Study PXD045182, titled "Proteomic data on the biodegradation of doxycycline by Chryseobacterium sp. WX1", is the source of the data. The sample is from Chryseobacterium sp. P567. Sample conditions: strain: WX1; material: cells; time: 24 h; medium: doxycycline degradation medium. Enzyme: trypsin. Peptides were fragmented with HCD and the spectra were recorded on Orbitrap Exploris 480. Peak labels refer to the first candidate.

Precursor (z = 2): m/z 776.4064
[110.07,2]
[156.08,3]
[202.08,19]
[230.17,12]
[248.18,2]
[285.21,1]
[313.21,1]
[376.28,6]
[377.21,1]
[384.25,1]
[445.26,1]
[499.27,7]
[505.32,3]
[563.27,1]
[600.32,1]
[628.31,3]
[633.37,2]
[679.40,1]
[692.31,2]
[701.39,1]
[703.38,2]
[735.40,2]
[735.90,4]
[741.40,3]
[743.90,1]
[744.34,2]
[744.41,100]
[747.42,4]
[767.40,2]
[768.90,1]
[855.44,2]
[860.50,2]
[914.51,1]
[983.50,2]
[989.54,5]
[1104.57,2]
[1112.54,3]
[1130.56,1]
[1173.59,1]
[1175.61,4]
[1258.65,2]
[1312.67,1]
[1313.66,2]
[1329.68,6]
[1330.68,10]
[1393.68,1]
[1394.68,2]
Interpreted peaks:
| m/z | ion |
|---|---|
| 376.28 | y1 +K(tmt) |
| 505.32 | y2 +E |
| 633.37 | y3 +Q |
| 747.42 | y4 +N |
| 860.50 | y5 +I |
| 989.54 | y6 +E |
| 1104.57 | y7 +D |
| 1175.61 | y8 +A |
| 377.21 | b1 +(tmt)-M(ox) |
| 563.27 | b3 +AD |
| 692.31 | b4 +E |
| 384.25 | b2-CH4SO |
| 499.27 | b3-CH4SO |
| 628.31 | b4-CH4SO |
| 741.40 | b5-CH4SO |
| 855.44 | b6-CH4SO |
| 983.50 | b7-CH4SO |
| 1112.54 | b8-CH4SO |
| 744.41 | p-CH4SO++ |
| 767.40 | p-H2O++ |
| 230.17 | tag ion |
Leading candidate: (tmt)-M(ox)ADEINQEK(tmt) 90%
Formula: C59[13C]8H112N14[15N]2O23S
Precursor mass error: -2.2 ppm
Share of listed intensity explained: 69%
Cleavages seen: 8 of 8
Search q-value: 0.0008
Neutral mass: 1550.798 Da
Residues whose order the peaks leave open: none